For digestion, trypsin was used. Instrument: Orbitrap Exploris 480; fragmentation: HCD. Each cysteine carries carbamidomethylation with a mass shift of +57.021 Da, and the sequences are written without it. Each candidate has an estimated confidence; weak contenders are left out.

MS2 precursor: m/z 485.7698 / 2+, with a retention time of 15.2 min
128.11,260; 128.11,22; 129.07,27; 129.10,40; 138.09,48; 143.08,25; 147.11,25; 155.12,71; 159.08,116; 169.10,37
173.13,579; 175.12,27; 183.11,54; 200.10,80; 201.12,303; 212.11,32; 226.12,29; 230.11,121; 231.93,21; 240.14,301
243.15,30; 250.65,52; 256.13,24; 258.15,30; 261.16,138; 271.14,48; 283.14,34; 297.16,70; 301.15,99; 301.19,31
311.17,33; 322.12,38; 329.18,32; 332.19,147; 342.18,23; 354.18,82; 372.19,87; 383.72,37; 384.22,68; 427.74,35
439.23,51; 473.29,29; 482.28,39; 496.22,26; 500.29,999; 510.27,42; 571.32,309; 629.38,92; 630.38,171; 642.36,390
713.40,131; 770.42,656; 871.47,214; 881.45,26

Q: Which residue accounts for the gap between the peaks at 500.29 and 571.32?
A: Gap 71.03: alanine (A), residue mass 71.04.

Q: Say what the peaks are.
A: 147.11 = y1, 261.16 = y3, 332.19 = y4, 500.29 = y6, 250.65 = y6^2, 571.32 = y7, 642.36 = y8, 713.40 = y9, 770.42 = y10, 871.47 = y11, 201.12 = b2, 258.15 = b3, 329.18 = b4, 129.10 = y1-H2O, 243.15 = y3-H2O, 183.11 = b2-H2O, 240.14 = b3-H2O, 311.17 = b4-H2O, 173.13 = a2, 301.19 = a4, 129.07 = int(GA), 143.08 = int(AA), 159.08 = int(TG), 169.10 = int(AP), 200.10 = int(GAA), 212.11 = int(TGA-H2O), 230.11 = int(TGA), 271.14 = int(GAAA), 297.16 = int(PAAG), 301.15 = int(TGAA), 354.18 = int(PAAGG)

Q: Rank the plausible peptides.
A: VTGAAAPAAGGK
Est. probability: 0.99

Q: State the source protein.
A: Fibrosin-1-like protein isoform X1 (LOC113498910, A0A7E5W377), residues 212 to 223.

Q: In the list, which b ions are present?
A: b2, b3 and b4.

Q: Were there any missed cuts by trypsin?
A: None.